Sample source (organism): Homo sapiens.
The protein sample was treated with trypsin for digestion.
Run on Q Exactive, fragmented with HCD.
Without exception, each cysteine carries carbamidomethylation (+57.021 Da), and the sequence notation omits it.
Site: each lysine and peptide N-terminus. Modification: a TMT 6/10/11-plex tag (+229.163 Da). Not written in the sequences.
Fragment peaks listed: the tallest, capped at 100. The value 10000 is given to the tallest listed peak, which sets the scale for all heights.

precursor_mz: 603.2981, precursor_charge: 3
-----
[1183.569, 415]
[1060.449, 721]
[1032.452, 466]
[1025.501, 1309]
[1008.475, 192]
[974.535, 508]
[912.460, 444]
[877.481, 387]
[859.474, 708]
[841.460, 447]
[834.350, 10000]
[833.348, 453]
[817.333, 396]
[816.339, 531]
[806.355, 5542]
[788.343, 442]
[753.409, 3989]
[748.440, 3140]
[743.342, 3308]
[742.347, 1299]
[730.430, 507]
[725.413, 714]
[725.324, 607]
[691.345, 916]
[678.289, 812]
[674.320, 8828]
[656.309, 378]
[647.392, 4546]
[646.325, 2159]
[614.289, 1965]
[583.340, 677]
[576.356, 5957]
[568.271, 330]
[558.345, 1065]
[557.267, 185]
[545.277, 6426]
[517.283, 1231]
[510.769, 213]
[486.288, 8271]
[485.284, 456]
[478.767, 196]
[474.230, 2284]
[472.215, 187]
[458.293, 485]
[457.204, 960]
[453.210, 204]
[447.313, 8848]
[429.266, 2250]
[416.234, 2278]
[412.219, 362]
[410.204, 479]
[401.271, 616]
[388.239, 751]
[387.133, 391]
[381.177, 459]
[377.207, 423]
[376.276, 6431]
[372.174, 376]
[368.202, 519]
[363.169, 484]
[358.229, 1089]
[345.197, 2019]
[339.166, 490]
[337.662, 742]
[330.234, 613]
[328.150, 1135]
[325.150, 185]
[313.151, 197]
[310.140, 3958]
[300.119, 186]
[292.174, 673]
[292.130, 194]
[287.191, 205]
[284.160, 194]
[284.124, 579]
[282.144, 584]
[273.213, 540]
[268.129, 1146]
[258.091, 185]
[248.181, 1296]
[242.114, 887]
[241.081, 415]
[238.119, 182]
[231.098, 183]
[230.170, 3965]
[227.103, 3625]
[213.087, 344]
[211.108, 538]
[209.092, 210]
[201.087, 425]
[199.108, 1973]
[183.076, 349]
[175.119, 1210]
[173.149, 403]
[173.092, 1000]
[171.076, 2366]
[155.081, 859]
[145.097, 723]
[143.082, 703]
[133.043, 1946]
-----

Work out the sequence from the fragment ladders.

The 3+ precursor at m/z 603.2981 corresponds to a neutral mass of 1806.872 Da.

For the y series, read from the C-terminus and start from water plus a proton (19.018):
y1 376.276: +357.258 = K(+229.16)
y2 447.313: +71.037 = A
y3 576.356: +129.043 = E
y4 647.392: +71.036 = A
y5 748.440: +101.048 = T
y6 877.481: +129.041 = E
y7 974.535: +97.054 = P
From the last y ion up to MH+: 833.34 = a gap, not read here

b fragments, read from the N-terminus, starting with one proton (1.007):
b1 345.197: +344.190 = D with the terminal +229.16
b2 416.234: +71.037 = A
b3 545.277: +129.043 = E
b4 674.320: +129.043 = E
b5 834.350: +160.030 = C(+57.02)
b7 1060.449: +226.099 = maybe E + P; order not shown

The peptide assignment is DAEECPETAEAK, for which the calculated mass is 1806.871 Da.

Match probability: 0.99
What each peak is: y1+ = 376.276 | y2+ = 447.313 | y3+ = 576.356 | y4+ = 647.392 | y5+ = 748.440 | y6+ = 877.481 | y7+ = 974.535 | b1+ = 345.197 | b2+ = 416.234 | b3+ = 545.277 | b4+ = 674.320 | b5+ = 834.350 | b7+ = 1060.449 | y3-H2O+ = 558.345 | y5-H2O+ = 730.430 | y6-H2O+ = 859.474 | y7-H2O++ = 478.767 | b4-H2O+ = 656.309 | b5-H2O+ = 816.339 | a2+ = 388.239 | a3+ = 517.283 | a4+ = 646.325 | a5+ = 806.355 | a7+ = 1032.452 | int. TA-CO = 145.097 | int. TA-H2O = 155.081 | int. TA = 173.092 | int. AE-H2O = 183.076 | int. PE-CO = 199.108 | int. AE = 201.087 | int. PE-H2O = 209.092 | int. ET-H2O = 213.087 | int. PE = 227.103 | int. ET = 231.098 | int. CP = 258.091 | int. PET-H2O = 310.140 | int. PET = 328.150 | int. ECP = 387.133 | Imm-C(cam) = 133.043 | whole tag = 230.170